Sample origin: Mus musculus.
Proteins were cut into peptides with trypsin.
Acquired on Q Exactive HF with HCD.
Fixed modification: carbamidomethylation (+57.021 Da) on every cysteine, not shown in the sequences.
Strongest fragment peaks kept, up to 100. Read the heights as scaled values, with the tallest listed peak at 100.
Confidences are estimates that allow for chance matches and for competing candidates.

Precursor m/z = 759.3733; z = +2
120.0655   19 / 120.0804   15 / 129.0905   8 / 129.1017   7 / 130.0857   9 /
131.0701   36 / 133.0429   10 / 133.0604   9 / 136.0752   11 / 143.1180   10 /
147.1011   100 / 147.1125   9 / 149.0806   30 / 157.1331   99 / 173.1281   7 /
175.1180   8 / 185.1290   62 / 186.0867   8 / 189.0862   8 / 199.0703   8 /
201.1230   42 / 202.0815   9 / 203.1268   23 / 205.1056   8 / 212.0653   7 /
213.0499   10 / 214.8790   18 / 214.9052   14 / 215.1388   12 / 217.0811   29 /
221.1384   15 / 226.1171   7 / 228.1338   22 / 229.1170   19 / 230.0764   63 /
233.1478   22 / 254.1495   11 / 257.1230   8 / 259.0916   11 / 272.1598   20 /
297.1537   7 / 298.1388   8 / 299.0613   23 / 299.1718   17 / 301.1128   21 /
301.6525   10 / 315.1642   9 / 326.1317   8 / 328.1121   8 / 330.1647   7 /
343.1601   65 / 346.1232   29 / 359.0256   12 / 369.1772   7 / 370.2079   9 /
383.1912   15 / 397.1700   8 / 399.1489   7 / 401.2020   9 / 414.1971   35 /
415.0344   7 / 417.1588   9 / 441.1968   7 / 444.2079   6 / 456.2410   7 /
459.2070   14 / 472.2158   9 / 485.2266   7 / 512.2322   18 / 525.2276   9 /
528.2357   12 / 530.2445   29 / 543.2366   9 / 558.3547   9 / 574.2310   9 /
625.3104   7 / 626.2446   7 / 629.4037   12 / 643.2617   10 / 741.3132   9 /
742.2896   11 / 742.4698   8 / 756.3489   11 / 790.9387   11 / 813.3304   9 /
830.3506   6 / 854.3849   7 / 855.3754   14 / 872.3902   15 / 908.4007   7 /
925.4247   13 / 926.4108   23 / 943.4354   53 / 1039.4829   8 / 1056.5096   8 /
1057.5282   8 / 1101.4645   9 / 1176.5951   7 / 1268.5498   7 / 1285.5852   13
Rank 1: AISEELDNALNDIT
Match probability: 0.99
Formula: C63H104N16O27; Calculated mass: 1516.7257 Da; Precursor mass error: +4.2 ppm; Backbone bonds with an ion: 9 of 13; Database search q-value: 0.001; Source protein: Tropomyosin beta chain (Tpm2, P58774); Species: Mus musculus; Neutral mass: 1516.732 Da
Ion assignments: 157.1331 (a2), 343.1601 (internal LDN), 185.1290 (b2), 943.4354 (b9), 414.1971 (internal LDNA), 346.1232 (internal SEE), 530.2445 (b5), 926.4108 (b9-NH3), 233.1478 (y2), 301.1128 (internal DNA), 272.1598 (b3), 120.0655 (y1), 512.2322 (b5-H2O), 299.1718 (internal NAL), 872.3902 (b8), 383.1912 (b4-H2O), 855.3754 (b8-NH3), 459.2070 (internal ISEE), 925.4247 (b9-H2O), 1285.5852 (b12), 215.1388 (y2-H2O), 254.1495 (b3-H2O), 401.2020 (b4), 1056.5096 (b10), 328.1121 (internal SEE-H2O), 1039.4829 (b10-NH3), 625.3104 (b6-H2O), 1268.5498 (b12-NH3), 854.3849 (b8-H2O), 330.1647 (y3-H2O), 456.2410 (internal LNDI), 444.2079 (y4-H2O)